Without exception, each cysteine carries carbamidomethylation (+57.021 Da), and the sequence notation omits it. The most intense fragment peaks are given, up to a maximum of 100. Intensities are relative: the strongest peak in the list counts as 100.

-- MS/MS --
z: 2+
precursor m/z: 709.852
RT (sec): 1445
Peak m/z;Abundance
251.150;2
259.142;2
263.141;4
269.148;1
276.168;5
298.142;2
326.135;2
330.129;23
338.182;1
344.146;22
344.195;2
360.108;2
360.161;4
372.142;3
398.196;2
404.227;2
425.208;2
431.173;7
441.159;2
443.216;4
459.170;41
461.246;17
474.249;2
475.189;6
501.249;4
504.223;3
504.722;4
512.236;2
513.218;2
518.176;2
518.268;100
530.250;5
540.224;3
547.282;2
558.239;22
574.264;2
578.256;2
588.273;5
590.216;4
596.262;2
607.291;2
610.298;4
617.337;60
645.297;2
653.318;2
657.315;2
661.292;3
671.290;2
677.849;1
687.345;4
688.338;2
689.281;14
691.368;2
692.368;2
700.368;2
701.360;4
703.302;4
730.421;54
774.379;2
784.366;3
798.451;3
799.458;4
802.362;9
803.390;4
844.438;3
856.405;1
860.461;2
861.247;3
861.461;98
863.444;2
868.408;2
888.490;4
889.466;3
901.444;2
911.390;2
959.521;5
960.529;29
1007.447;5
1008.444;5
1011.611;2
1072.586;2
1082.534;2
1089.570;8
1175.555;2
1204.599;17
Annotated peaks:
276.168  y2
404.227  y3
461.246  y4
518.268  y5
617.337  y6
730.421  y7
861.461  y8
960.529  y9
1089.570  y10
1204.599  y11
330.129  b3
459.170  b4
558.239  b5
689.281  b6
802.362  b7
259.142  y2-NH3
844.438  y8-NH3
441.159  b4-H2O
530.250  a5
326.135  int. VDE-H2O
344.146  int. VDE
360.161  int. EVM
443.216  int. VDEV
475.189  int. DEVM
Peptide matches: {"DVDEVMLVGGQTR": "near certain"}
Chemical formula: C58H99N17O22S
Calculated mass: 1417.6871 Da
Explained intensity: 77%
Backbone bonds with an ion: 10 of 12
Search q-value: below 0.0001
Observed mass: 1417.689 Da
Order not shown by the fragments: D1-V2, T12-R13

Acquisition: The sample analysed here came from Myxococcus xanthus DK 1622. The sample: strain: DK1622 background; material: cells. Digestion enzyme: trypsin. MS instrument: Orbitrap Exploris 480 | fragmentation: HCD.